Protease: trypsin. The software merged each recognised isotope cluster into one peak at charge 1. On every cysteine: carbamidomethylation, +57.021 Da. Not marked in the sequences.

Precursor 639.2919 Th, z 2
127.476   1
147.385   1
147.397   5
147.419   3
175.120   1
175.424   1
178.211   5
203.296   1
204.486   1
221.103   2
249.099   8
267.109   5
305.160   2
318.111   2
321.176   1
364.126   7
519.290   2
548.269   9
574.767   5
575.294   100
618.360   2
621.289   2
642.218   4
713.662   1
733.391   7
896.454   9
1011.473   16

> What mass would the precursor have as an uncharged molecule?
Computed: 1276.569 Da. Method: (m/z − 1.00728) × 2.

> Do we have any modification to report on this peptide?
No, there is none to report.

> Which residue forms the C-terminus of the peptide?
Arginine, i.e. R.

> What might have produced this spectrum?
EHDYDVVSGTR, 99%

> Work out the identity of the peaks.
1011.473 [y9]; 896.454 [y8]; 249.099 [b2-H2O]; 364.126 [b3-H2O]; 733.391 [y7]; 574.767 [y10 2+]; 267.109 [b2]; 642.218 [b5-H2O]; 519.290 [y5]; 618.360 [y6]; 175.120 [y1]